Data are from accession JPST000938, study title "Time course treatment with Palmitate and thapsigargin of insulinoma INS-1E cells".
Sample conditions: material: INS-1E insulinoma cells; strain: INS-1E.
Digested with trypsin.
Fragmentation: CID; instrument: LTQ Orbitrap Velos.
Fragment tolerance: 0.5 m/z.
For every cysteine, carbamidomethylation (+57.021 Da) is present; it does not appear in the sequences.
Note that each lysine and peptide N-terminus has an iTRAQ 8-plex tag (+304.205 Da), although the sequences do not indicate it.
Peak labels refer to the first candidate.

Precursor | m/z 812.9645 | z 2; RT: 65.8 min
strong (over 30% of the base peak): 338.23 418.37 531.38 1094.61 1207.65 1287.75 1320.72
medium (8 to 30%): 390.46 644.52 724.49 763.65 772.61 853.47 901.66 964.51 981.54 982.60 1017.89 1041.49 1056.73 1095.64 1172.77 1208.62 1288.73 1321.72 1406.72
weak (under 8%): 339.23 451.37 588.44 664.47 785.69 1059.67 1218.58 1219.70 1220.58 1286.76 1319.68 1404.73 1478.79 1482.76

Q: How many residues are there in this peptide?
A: It contains 11 residues.

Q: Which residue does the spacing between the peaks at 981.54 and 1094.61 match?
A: With a residue mass of 113.08, leucine or isoleucine (L/I) matches the gap of 113.07.

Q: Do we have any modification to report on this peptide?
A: None.

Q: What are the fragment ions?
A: 338.23 [y2 +YR], 724.49 [y6], 853.47 [y7 +E], 981.54 [y8 +Q], 1094.61 [y9 +I], 1207.65 [y10 +I], 418.37 [b1 +I], 531.38 [b2 +I], 644.52 [b3 +I], 772.61 [b4 +Q], 901.66 [b5 +E], 1059.67 [b7 +SA], 1172.77 [b8 +L], 1287.75 [b9 +D], 964.51 [y8-NH3], 390.46 [a1], 982.60 [y8 13C], 1095.64 [y9 13C], 1208.62 [y10 13C], 1288.73 [b9 13C]

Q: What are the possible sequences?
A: IIIQESALDYR
Conf.: 0.99

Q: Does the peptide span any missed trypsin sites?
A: Zero.

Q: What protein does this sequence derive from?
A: Golgi apparatus protein 1 (Glg1, G3V8G5, Rattus norvegicus), residues 982 to 992.

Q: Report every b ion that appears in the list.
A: b1, b2, b3, b4, b5, b7, b8 and b9.

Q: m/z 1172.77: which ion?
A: Ion b8 is the peak at m/z 1172.77: the first 8 residues (IIIQESAL), charge 1+.